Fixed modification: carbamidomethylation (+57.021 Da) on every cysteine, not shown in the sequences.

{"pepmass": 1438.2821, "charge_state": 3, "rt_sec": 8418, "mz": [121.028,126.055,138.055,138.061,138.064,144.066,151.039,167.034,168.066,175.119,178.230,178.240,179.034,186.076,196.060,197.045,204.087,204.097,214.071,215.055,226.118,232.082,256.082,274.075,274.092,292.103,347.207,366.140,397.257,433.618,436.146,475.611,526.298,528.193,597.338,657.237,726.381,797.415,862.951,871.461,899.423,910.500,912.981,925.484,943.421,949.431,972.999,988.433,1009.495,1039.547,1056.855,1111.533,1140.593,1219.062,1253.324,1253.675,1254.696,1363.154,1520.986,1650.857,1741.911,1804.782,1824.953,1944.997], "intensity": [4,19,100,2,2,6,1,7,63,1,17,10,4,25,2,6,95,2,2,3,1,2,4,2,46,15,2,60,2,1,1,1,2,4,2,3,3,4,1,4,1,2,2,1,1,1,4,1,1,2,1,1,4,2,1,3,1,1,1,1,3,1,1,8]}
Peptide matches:
  GLGFN[Glycan:HexNAc5Hex6NeuAc2]LTELAEAEIHK selected as M+1 (probable)
Modified residues: an N-glycan of composition HexNAc5Hex6NeuAc2 on N5 | Molecular formula: C176H283N27O96 | Monoisotopic mass: 4310.8093 Da | Intensity explained: 79% | Cleavages seen: 9 of 15 | Protein match: Alpha-1-antiproteinase (SERPINA1, P34955) | Species: Bos taurus | Observed mass: 4311.824 Da (M+1 peak)
Peaks accounted for:
mz,ion
138.055,ox HexNAc fragment
144.066,ox HexNAc fragment
168.066,ox HexNAc-2H2O
186.076,ox HexNAc-H2O
204.087,ox HexNAc
274.092,ox NeuAc-H2O
292.103,ox NeuAc
366.140,ox HexHexNAc
397.257,y3
526.298,y4
528.193,ox Hex2HexNAc
597.338,y5
657.237,ox HexHexNAcNeuAc
726.381,y6
797.415,y7
871.461,Y0++
910.500,y8
972.999,Y1++
1039.547,y9
1140.593,y10
1253.675,y11
1741.911,Y0
1944.997,Y1

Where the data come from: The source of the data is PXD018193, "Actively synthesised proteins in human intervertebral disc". The sample was taken from Homo sapiens. The digestion used trypsin. The fragmentation method was HCD, and the measurements were made on Orbitrap Fusion Lumos.